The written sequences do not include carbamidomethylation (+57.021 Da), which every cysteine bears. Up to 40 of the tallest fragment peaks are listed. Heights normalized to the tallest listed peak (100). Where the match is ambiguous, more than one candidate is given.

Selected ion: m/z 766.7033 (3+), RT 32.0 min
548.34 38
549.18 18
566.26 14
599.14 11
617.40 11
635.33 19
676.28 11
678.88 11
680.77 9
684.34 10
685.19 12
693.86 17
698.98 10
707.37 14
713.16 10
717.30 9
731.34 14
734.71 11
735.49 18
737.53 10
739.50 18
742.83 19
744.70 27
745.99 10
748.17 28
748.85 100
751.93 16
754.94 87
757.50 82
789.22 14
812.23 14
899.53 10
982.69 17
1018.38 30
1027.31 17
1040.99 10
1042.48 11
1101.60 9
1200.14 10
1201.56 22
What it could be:
  LGAFGLTEPSAGTDSSMQQTTAK (60%)
  none of these (40%)
Fragment assignments: 548.34 (y(5)) | 549.18 (y(5) M+1) | 599.14 (y(11)(2+)) | 676.28 (y(6)) | 737.53 (b(16)-H2O(2+)) | 754.94 (y(15)(2+)) | 812.23 (b(17)(2+)) | 1040.99 (b(21)(2+)) | 1101.60 (b(12))

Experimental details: Species in the dataset: Acetobacterium wieringae and Anaerotignum neopropionicum DSM 3847. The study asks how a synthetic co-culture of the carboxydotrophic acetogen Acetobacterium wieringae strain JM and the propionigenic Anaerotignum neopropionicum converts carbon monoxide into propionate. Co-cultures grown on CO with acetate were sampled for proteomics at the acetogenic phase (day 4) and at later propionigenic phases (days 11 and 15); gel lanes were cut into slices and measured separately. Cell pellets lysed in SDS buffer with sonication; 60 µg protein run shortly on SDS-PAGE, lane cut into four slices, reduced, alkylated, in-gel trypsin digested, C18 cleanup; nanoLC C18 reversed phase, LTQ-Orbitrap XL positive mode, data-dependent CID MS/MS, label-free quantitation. Sample details: strain: Acetobacterium wieringae strain JM + Anaerotignum neopropionicum DSM 3847; material: cell pellet; treatment: carbon monoxide with 20 mM acetate; medium: basal medium with 1 mM formate, 0.1 g/L yeast extract, 20 mM acetate, CO/N2/CO2 (50:30:20) headspace; time: day 15; extract: SDS lysate, in-gel trypsin digest; fraction: gel slice 2. The peptides come from proteins digested with trypsin. The fragmentation method was CID. Fragments were measured at unit resolution, so match them within 0.5 m/z.